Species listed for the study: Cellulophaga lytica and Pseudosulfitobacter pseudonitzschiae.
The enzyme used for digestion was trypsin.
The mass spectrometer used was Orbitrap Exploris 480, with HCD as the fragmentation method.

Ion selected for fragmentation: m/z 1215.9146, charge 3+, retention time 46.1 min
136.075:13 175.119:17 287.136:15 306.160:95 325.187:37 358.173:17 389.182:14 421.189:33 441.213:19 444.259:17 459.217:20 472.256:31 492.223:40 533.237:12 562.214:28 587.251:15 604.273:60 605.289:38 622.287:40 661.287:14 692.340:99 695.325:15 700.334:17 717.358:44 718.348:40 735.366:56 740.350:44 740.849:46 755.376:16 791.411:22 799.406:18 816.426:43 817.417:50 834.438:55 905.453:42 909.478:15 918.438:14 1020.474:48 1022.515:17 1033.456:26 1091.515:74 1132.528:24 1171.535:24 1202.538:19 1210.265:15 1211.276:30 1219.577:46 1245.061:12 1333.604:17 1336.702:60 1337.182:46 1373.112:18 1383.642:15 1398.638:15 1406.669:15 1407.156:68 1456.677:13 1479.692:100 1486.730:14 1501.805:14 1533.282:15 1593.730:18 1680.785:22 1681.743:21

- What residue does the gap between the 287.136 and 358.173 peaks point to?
  The distance between the peaks is 71.037, which fits the residue mass of alanine (A), 71.037.

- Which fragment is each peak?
  175.119: y1
306.160: y2
421.189: y3
492.223: y4
692.340: y6
791.411: y7
905.453: y8
1020.474: y9
1091.515: y10
1219.577: y11
1479.692: y13
740.350: y13^2
1593.730: y14
287.136: b3
358.173: b4
459.217: b5
622.287: b6
735.366: b7
834.438: b8
1202.538: y11-17
441.213: b5-18
604.273: b6-18
717.358: b7-18
718.348: b7-17
816.426: b8-18
817.417: b8-17
325.187: int PIN
389.182: int PYQ
472.256: int PINF
562.214: int PDAYD
661.287: int PDAYDV
136.075: imm Y
740.849: y13^2 isotope

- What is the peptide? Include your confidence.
  ATNATYIVPINFPDAYDVSNPYQADNVSLADMR
Confidence: 0.99

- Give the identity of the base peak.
  You are looking at y13 at m/z 1479.692, which corresponds to the last 13 residues (PYQADNVSLADMR), charge 1+.

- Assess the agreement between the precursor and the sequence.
  The theoretical value, m/z 1215.9104, yields a relative error of +3.5 ppm.

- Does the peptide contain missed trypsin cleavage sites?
  None.